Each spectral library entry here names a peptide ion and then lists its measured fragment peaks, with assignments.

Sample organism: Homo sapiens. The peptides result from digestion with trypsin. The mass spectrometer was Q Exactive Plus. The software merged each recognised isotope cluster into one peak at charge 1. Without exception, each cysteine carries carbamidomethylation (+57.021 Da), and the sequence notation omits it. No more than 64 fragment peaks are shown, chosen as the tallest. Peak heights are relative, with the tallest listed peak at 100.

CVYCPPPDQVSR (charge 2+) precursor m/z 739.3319
-----
(129.102, 2%)
(133.043, 2%) (a1)
(136.075, 2%) (imm. Y)
(147.113, 2%)
(158.669, 5%)
(169.097, 5%)
(175.119, 1%) (y1)
(181.097, 2%)
(232.112, 23%) (a2)
(244.093, 1%) (int(DQ))
(260.106, 24%) (b2)
(324.100, 4%) (int(YC))
(327.130, 1%)
(351.184, 2%) (y6++)
(399.709, 3%) (y7++)
(405.958, 1%)
(409.553, 3%)
(423.169, 17%) (b3)
(439.146, 1%)
(440.195, 7%)
(447.231, 2%)
(451.161, 1%)
(489.276, 3%) (y4)
(492.190, 1%)
(494.249, 3%)
(528.249, 2%) (y9++)
(534.905, 1%)
(555.204, 1%)
(562.258, 5%)
(634.709, 5%)
(667.648, 1%)
(689.841, 1%)
(701.357, 2%) (y6)
(730.355, 1%)
(730.821, 1%) (precursor-NH3++)
(773.681, 1%)
(798.401, 11%)
(807.383, 3%)
(817.461, 1%)
(895.462, 100%) (y8)
(1003.497, 22%)
(1055.492, 12%) (y9)
(1218.548, 18%) (y10)
(1264.573, 1%)
-----
Match probability: 0.99